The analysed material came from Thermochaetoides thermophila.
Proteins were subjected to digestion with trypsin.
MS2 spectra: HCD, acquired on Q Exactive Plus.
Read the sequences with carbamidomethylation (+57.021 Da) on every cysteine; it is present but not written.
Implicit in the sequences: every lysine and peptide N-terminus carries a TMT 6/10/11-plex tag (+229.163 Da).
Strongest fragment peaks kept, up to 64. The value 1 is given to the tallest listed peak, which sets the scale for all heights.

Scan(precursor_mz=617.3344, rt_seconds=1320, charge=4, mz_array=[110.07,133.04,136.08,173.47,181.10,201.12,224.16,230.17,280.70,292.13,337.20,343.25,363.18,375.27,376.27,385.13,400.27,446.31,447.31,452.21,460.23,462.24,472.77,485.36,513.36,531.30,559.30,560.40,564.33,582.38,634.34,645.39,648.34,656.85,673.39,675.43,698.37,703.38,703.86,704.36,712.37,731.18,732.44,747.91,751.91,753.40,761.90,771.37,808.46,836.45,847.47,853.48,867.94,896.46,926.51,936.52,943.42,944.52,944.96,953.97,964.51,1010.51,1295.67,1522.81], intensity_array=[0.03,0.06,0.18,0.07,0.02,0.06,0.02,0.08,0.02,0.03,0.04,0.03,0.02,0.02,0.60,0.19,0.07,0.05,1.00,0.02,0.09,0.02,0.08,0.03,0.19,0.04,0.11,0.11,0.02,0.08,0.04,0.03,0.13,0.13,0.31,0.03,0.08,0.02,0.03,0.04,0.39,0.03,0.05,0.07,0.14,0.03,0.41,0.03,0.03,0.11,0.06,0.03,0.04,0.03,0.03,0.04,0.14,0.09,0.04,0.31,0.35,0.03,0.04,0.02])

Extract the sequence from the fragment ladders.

A precursor at m/z 617.3344 with charge 4+ means a neutral mass of 2465.308 Da.

The y series goes from the C-terminus, and its starting value is water plus a proton (19.018):
y1 376.27: +357.25 = K(+229.16)
y2 447.31: +71.04 = A
y3 560.40: +113.09 = L/I
y5 732.44: +172.04 = a gap (could be D + G, in either order)
y6 847.47: +115.03 = a mass that would fit D
y7 944.52: +97.05 = P
Interval from the last y ion to the full peptide (MH+): 1521.80 = a gap of unknown composition

With a proton (1.007) as the starting point, the b ladder from the N-terminus reads:
b1 343.25: +342.24 = L/I with the terminal +229.16
b2 400.27: +57.02 = G
b3 513.36: +113.09 = L/I
b4 673.39: +160.03 = C(+57.02)
b5 836.45: +163.06 = Y
b6 964.51: +128.06 = Q
b ion 1295.67: +331.16 = a gap of unknown composition
b ion 1522.81: +227.14 = a gap (could be A + R, or L/I + N, or Q + V, in either order)

Partial sequence: LGLCYQ[331.16 Da][227.14 Da]P[115.03 Da][172.04 Da]LAK. Mass does not tell L from I, so L stands for either.

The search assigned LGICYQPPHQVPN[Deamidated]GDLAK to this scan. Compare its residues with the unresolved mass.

PPH weighs 331.164, for the gap of 331.16.
QV weighs 227.127, for the gap of 227.14.
N[Deamidated] weighs 115.027, for the gap of 115.03.
GD weighs 172.048, for the gap of 172.04.
The whole peptide comes to 2465.314 Da, against 2465.308 measured.

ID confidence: very strong
Peak assignments: y1+ +K at 376.27 | y2+ +A at 447.31 | y2++ at 224.16 | y3+ +L at 560.40 | y3++ at 280.70 | y5+ +GD at 732.44 | y6+ +N[Deamidated] at 847.47 | y7+ +P at 944.52 | y7++ at 472.77 | y11++ at 703.38 | y12++ +P at 751.91 | b1+ +L at 343.25 | b2+ +G at 400.27 | b3+ +I at 513.36 | b4+ +C at 673.39 | b5+ +Y at 836.45 | b6+ +Q at 964.51 | b9+ +PPH at 1295.67 | b9++ at 648.34 | b10++ +Q at 712.37 | b11+ +V at 1522.81 | b11++ at 761.90 | b13++ +PN[Deamidated] at 867.94 | b14++ +G at 896.46 | b15++ +D at 953.97 | b16++ +L at 1010.51 | y7-H2O+ at 926.51 | b10-NH3++ at 703.86 | b11-NH3++ at 753.40 | b15-H2O++ at 944.96 | a3+ at 485.36 | a4+ at 645.39 | a5+ at 808.46 | a6+ at 936.52 | YQ internal at 292.13 | PHQ internal at 363.18 | PN[Deamidated]GD internal at 385.13 | QPPH internal at 460.23 | PHQV internal at 462.24 | PPHQV internal at 559.30 | immonium H at 110.07 | immonium C(cam) at 133.04 | immonium Y at 136.08 | cleaved tag at 230.17 | b10-NH3++ isotope at 704.36